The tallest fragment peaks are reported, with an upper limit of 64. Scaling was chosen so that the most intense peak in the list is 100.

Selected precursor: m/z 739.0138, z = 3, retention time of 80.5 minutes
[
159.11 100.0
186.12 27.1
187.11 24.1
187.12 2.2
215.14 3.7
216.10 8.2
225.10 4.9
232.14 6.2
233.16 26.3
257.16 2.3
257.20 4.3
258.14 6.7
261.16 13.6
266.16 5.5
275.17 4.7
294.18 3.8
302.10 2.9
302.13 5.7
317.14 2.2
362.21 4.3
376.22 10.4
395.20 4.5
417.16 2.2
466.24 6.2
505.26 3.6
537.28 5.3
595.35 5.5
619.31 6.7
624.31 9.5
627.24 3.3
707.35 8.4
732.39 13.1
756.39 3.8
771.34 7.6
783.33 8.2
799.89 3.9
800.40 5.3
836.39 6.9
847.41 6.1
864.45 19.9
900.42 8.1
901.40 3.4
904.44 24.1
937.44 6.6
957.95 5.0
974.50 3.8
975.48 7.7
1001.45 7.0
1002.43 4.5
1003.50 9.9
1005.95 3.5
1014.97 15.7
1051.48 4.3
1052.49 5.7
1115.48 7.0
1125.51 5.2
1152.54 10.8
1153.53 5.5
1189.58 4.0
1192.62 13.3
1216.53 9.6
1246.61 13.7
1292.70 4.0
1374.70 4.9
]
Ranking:
1. SVDDAESHKGWVGDINETQK | 99%
Formula: C93H143N27O36
Theoretical neutral mass: 2214.0189 Da
Share of listed intensity explained: 54%
Bonds covered: 16 of 19
Marked peaks: 159.11 a2, 186.12 internal KG, 187.11 b2, 187.12 internal KG isotope, 225.10 internal SH, 257.16 y2-H2O, 258.14 y2-NH3, 266.16 internal HK, 275.17 y2, 302.10 internal DDA, 302.13 b3, 376.22 y3, 417.16 b4, 505.26 y4, 619.31 y5, 732.39 y6, 756.39 y13 2+, 799.89 y14 2+, 800.40 y14 2+ isotope, 847.41 y7, 904.44 y8, 1003.50 y9, 1005.95 y18-H2O 2+, 1014.97 y18 2+, 1189.58 y10, 1246.61 y11, 1374.70 y12

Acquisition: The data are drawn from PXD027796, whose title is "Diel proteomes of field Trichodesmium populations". Protease: trypsin. Note that the instrument was Q Exactive HF.